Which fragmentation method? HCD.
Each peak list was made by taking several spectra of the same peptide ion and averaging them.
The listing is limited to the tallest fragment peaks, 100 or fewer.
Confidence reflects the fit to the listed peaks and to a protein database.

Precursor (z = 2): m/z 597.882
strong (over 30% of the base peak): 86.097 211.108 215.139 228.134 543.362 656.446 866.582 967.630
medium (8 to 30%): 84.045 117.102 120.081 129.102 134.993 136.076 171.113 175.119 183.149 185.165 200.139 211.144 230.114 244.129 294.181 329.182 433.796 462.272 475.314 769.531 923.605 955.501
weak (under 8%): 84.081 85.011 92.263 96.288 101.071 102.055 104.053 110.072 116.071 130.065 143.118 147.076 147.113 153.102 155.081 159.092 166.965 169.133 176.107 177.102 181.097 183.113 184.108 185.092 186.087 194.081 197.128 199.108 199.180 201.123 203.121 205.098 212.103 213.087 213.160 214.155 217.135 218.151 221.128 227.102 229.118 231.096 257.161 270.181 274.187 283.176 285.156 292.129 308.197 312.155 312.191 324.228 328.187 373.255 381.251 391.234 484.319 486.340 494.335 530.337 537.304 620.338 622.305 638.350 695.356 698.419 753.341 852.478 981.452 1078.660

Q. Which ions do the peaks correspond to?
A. 175.119 is y1, 274.187 is y2, 373.255 is y3, 486.340 is y4, 543.362 is y5, 769.531 is y7, 866.582 is y8, 433.796 is y8++, 967.630 is y9, 484.319 is y9++, 228.134 is b2, 329.182 is b3, 257.161 is y2-NH3, 475.314 is y9-H2O++, 1078.660 is y10-NH3, 211.108 is b2-NH3, 312.155 is b3-NH3, 200.139 is a2, 143.118 is internal GL-CO, 169.133 is internal PV-CO, 171.113 is internal GL, 181.097 is internal TP-H2O, 185.165 is internal LV-CO, 197.128 is internal PV, 199.108 is internal TP, 212.103 is internal QT-H2O, 213.160 is internal LV, 230.114 is internal QT, 270.181 is internal GLV, 324.228 is internal PVL(me), 381.251 is internal PVL(me)G, 494.335 is internal PVL(me)GL, 84.045 is Q-NH3 immonium, 86.097 is L/I immonium, 101.071 is Q immonium

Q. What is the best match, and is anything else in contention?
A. VQTPVL(me)GLVVR (firm)

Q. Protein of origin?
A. DNA topoisomerase 3 (topB, P14294), residues 198 to 208.